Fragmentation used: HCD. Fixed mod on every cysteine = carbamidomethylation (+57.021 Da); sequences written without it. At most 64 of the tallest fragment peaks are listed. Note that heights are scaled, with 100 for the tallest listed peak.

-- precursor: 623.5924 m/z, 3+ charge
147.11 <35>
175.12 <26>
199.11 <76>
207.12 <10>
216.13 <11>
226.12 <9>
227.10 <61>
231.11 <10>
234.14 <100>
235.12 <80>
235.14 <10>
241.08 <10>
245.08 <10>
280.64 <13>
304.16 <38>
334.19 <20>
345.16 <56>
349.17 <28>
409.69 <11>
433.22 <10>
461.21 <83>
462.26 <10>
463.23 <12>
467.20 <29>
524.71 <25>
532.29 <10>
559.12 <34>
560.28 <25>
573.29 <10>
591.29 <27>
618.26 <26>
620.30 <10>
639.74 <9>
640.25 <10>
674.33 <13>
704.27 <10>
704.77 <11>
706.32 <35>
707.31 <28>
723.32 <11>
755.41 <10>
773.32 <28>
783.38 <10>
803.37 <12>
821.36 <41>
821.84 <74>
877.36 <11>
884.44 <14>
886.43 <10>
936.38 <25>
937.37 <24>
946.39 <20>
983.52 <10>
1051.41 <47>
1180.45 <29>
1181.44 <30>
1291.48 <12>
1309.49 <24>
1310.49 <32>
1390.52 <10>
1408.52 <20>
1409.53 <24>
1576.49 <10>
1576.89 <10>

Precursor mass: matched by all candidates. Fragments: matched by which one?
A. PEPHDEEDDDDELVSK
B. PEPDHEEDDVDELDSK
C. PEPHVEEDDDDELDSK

C

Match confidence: confident, 99%
Peaks accounted for: y1 = 147.11 | a2 = 199.11 | PH-CO internal = 207.12 | y2-H2O = 216.13 | b2 = 227.10 | b4 2+ = 231.11 | y2 = 234.14 | PH internal = 235.12 | ED internal = 245.08 | b5 2+ = 280.64 | PHV internal = 334.19 | b6 2+ = 345.16 | y3 = 349.17 | b7 2+ = 409.69 | a4 = 433.22 | b4 = 461.21 | y4 = 462.26 | EPHV internal = 463.23 | b8 2+ = 467.20 | b9 2+ = 524.71 | a5 = 532.29 | b5 = 560.28 | y5-H2O = 573.29 | y5 = 591.29 | b11 2+ = 639.74 | b11 2+ 13C = 640.25 | b12 2+ = 704.27 | b12 2+ 13C = 704.77 | y6 = 706.32 | y13 2+ = 773.32 | y7 = 821.36 | y14 2+ = 821.84 | y15-H2O 2+ = 877.36 | y8 = 936.38 | y9 = 1051.41 | y10 = 1180.45 | y11-H2O = 1291.48 | y11 = 1309.49 | y11 13C = 1310.49